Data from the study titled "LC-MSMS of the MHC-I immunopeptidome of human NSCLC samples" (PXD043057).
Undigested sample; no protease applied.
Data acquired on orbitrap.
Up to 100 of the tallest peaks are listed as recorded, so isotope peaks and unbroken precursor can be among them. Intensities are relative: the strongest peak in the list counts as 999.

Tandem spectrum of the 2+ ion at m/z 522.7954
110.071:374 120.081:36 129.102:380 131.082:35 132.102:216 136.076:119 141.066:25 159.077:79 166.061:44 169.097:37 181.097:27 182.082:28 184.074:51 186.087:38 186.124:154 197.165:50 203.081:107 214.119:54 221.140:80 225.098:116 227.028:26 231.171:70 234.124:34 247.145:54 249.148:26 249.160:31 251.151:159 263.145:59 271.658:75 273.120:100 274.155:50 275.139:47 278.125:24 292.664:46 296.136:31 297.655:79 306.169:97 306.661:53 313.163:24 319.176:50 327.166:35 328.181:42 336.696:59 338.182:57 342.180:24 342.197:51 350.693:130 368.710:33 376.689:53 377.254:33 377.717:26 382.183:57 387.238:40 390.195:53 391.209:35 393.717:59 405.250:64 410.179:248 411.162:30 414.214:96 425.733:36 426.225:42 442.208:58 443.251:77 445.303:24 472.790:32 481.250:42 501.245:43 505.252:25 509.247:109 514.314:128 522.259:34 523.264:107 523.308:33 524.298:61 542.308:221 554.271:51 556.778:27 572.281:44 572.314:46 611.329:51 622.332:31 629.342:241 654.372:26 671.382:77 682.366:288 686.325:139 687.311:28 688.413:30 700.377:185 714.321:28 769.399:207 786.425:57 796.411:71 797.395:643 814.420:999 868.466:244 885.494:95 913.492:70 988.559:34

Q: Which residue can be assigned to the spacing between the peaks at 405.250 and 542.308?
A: The gap amounts to 137.058; the matching residue is histidine (H) at residue mass 137.059.

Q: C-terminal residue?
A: Leucine or isoleucine, symbol L/I.

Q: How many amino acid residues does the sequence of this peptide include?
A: It contains 9 residues.

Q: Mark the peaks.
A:
- b7, 814.420
- b7-NH3, 797.395
- immonium H, 110.071
- b6-H2O, 682.366
- int(HSAN), 410.179
- b5, 629.342
- b4, 542.308
- y1, 132.102
- b6, 700.377
- int(IH), 251.151
- int(NV-CO), 186.124
- b6 2+, 350.693
- a4, 514.314
- immonium Y, 136.076
- int(HS), 225.098
- int(SAN), 273.120
- b5-H2O 2+, 306.169
- int(YIH), 414.214
- a8, 885.494
- int(SA), 159.077
- b4 2+, 271.658
- b7-H2O, 796.411
- b8, 913.492
- y2, 231.171
- b3, 405.250
- b4-NH3 2+, 263.145
- int(IHS), 338.182
- a7, 786.425
- int(NV), 214.119
- b5-NH3 2+, 306.661
- b5-H2O, 611.329
- b2-H2O, 274.155
- b2-NH3, 275.139
- int(YIHS), 501.245
- b3-H2O, 387.238
- int(AN), 186.087
- int(SA-CO), 131.082
- a3, 377.254
- int(HSA), 296.136
- y6-H2O, 622.332
- int(SA-H2O), 141.066
- b6-NH3 2+, 342.180
- int(HSA-H2O), 278.125

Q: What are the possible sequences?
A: KYIHSANVL (almost certain, 99%)

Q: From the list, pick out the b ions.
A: b3, b4, b5, b6, b7 and b8.

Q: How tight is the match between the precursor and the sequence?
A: The expected m/z is 522.7955, making the error -0.1 ppm.

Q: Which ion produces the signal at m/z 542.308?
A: Peak m/z 542.308 -> b4: the first 4 residues (KYIH), charge 1+.